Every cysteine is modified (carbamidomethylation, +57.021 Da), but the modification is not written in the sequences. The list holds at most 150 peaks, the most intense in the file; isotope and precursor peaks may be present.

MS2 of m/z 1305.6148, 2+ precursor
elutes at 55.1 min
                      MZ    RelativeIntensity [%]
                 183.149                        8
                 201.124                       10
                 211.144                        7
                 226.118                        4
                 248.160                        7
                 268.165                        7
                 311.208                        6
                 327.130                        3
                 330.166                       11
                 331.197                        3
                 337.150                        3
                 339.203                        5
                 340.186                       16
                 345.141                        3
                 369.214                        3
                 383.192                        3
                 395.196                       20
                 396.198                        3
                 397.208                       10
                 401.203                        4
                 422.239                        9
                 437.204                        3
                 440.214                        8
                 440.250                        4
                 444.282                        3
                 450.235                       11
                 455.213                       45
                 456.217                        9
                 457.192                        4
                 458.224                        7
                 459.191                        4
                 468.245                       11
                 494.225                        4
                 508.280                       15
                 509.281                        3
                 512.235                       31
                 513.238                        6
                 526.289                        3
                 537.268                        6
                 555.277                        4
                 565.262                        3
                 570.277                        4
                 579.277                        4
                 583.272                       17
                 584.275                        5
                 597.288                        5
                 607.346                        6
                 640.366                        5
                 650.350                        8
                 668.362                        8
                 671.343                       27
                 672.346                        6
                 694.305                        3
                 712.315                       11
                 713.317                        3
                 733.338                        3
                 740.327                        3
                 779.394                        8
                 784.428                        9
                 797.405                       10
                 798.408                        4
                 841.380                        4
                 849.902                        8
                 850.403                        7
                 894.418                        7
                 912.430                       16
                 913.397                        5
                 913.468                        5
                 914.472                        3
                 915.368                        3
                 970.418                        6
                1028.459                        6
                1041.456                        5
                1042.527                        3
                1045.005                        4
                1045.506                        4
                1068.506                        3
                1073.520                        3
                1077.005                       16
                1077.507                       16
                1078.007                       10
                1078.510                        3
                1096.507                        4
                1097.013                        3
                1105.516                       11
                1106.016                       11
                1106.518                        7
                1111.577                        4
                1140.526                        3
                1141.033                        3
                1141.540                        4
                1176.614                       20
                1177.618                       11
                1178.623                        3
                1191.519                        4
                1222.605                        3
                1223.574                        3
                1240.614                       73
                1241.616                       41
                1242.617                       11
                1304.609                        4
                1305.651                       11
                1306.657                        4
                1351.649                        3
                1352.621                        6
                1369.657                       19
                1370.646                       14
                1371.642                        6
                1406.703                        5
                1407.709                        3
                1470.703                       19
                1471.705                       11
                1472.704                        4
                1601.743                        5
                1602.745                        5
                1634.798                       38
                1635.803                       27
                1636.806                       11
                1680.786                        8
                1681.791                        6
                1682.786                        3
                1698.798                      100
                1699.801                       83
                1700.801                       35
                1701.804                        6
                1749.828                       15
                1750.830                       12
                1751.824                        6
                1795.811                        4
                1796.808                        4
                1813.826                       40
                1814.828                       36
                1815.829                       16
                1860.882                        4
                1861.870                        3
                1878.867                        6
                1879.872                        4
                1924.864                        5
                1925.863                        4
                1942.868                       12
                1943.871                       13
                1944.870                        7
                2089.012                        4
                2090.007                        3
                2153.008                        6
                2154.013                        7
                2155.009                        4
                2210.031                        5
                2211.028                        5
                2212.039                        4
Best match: SIEAGPLEDPMTEPTEEIYLM(ox)TK 99%
Mods: oxidation on M21
Error: +0.8 ppm
Share of listed intensity explained: 84%
Backbone bonds with an ion: 18 of 22
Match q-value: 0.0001
Taxon: Synechocystis sp.
Measured neutral mass: 2609.215 Da
Residues the ladder does not order: S1-I2, P14-E16, T22-K23
Ion assignments:
183.149,internal PL-CO
201.124,b2+
211.144,internal PL
226.118,internal AGP
248.160,y2+
268.165,internal GPL
330.166,b3+
331.197,y3-CH4SO+
339.203,internal AGPL
340.186,internal PLE
383.192,b4-H2O+
395.196,y3+
396.198,y3+ 13C
397.208,internal GPLE
401.203,b4+
440.214,b5-H2O+
444.282,y4-CH4SO+
455.213,internal PLED
456.217,internal PLED 13C
457.192,internal EPTE
458.224,b5+
459.191,internal PMTE
508.280,y4+
509.281,y4+ 13C
537.268,b6-H2O+
555.277,b6+
570.277,internal PTEEI
607.346,y5-CH4SO+
640.366,a7+
650.350,b7-H2O+
668.362,b7+
671.343,y5+
672.346,y5+ 13C
733.338,internal PTEEIY
779.394,b8-H2O+
784.428,y6+
797.405,b8+
798.408,b8+ 13C
849.902,y14++
850.403,y14++ 13C
894.418,b9-H2O+
912.430,b9+
913.468,y7+
914.472,y7+ 13C
1045.005,y18-CH4SO++
1045.506,y18-CH4SO++ 13C
1073.520,y19-CH4SO++
1077.005,y18++
1077.507,y18++ 13C
1078.007,y18++ 13C2
1078.510,y18++ 13C3
1096.507,y19-H2O++
1097.013,y19-H2O++ 13C
1105.516,y19++
1106.016,y19++ 13C
1106.518,y19++ 13C2
1140.526,b11+
1141.540,b11+ 13C
1176.614,y10-CH4SO+
1177.618,y10-CH4SO+ 13C
1178.623,y10-CH4SO+ 13C2
1222.605,y10-H2O+
1240.614,y10+
1241.616,y10+ 13C
1242.617,y10+ 13C2
1305.651,y11-CH4SO+
1306.657,y11-CH4SO+ 13C
1351.649,y11-H2O+
1369.657,y11+
1406.703,y12-CH4SO+
1407.709,y12-CH4SO+ 13C
1470.703,y12+
1471.705,y12+ 13C
1472.704,y12+ 13C2
1601.743,y13+
1602.745,y13+ 13C
1634.798,y14-CH4SO+
1635.803,y14-CH4SO+ 13C
1636.806,y14-CH4SO+ 13C2
1680.786,y14-H2O+
1681.791,y14-H2O+ 13C
1682.786,y14-H2O+ 13C2
1698.798,y14+
1699.801,y14+ 13C
1700.801,y14+ 13C2
1701.804,y14+ 13C3
1749.828,y15-CH4SO+
1750.830,y15-CH4SO+ 13C
1751.824,y15-CH4SO+ 13C2
1795.811,y15-H2O+
1796.808,y15-H2O+ 13C
1813.826,y15+
1814.828,y15+ 13C
1815.829,y15+ 13C2
1878.867,y16-CH4SO+
1879.872,y16-CH4SO+ 13C
1924.864,y16-H2O+
1925.863,y16-H2O+ 13C
1942.868,y16+
1943.871,y16+ 13C
1944.870,y16+ 13C2
2089.012,y18-CH4SO+
2090.007,y18-CH4SO+ 13C
2153.008,y18+
2154.013,y18+ 13C
2155.009,y18+ 13C2
2210.031,y19+
2211.028,y19+ 13C
2212.039,y19+ 13C2

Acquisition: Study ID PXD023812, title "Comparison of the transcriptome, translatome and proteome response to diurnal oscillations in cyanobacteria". Sample species: Synechocystis sp. PCC 6803 substr. GT-I. Sample details: strain: PCC 6803 substrain GT-I; material: cells; medium: BG-11; setting: turbidostat photobioreactor, artificial day-night light regime, 7% CO2. Digestion was done with trypsin. Run on Q Exactive HF, fragmented with HCD.